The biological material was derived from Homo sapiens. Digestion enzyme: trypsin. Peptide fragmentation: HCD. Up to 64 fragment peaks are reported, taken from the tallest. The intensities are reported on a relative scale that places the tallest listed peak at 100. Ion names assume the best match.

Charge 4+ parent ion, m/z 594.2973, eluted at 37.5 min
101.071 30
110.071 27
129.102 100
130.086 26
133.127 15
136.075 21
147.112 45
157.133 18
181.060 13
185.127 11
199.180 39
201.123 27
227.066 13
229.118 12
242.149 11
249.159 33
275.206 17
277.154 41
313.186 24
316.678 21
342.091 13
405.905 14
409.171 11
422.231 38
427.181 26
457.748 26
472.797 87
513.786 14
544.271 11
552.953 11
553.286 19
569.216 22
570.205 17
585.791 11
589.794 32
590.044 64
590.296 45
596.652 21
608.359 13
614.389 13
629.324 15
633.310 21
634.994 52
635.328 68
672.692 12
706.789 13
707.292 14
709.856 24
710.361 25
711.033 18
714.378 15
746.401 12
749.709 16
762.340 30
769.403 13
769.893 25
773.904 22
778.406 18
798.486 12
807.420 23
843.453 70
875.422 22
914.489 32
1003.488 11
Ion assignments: 147.112 = y1 | 275.206 = y2 | 472.797 = y8++ | 709.856 = y12++ | 773.904 = y13++ | 596.652 = y15+++ | 634.994 = y16+++ | 672.692 = y17+++ | 711.033 = y18+++ | 129.102 = y1-H2O | 130.086 = y1-NH3 | 227.066 = b2-NH3 | 342.091 = b3-NH3 | 569.216 = b5-H2O | 570.205 = b5-NH3 | 706.789 = b12-H2O++ | 101.071 = a1 | 589.794 = prec-H2O++++ | 590.044 = prec-NH3++++ | 590.296 = prec-NH3++++ M+1 | 635.328 = y16+++ M+1 | 707.292 = b12-H2O++ M+1 | 710.361 = y12++ M+1
Top hit: QDDIDLQKDDEDTREALVKK (prob. 0.90)
Modified residues: none
Formula: C98H164N28O40
Theoretical neutral mass: 2373.1660 Da
Error: -2.5 ppm
Bonds covered: 9 of 19
Protein: Telomeric repeat-binding factor 2-interacting protein 1 (TERF2IP, Q9NYB0)
Organism: Homo sapiens
Stretches of unproven order: Q1-D2, L6-Q7, D9-D12, T13-V18